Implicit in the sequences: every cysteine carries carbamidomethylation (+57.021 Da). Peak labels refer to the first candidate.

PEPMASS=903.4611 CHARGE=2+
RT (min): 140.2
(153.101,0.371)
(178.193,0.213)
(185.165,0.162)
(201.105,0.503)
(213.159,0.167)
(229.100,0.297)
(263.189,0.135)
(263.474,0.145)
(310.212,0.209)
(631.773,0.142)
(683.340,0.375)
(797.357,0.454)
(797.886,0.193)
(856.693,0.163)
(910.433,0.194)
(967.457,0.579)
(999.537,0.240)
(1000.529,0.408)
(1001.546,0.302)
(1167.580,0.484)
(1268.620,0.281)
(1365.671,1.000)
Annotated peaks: 797.36 [y6], 910.43 [y7], 967.46 [y8], 1167.58 [y10], 1268.62 [y11], 1365.67 [y12], 683.34 [y12^2], 213.16 [b2], 310.21 [b3], 185.17 [a2], 201.11 [int(PM-CO)], 229.10 [int(PM)]
Peptide matches:
* VLPMPTSIGIFLDCDK: confident
Modified residues: only the fixed ones; Molecular formula: C81H132N18O24S2; Precursor error: -1.5 ppm; Explained intensity: 67%; Bonds covered: 8 of 15; Protein: E3 ubiquitin-protein ligase TRIM36 (TRIM36, Q9NQ86); Residues: 659-674; Observed mass: 1804.908 Da; Order not fixed by the main ion series: V1-L2, S7-I8, F11-K16

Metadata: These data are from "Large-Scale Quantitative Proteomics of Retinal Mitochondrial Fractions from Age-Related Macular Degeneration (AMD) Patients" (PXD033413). The sample was obtained from Homo sapiens. Cleaved with trypsin. Tandem mass spectra were obtained on Orbitrap Fusion Lumos.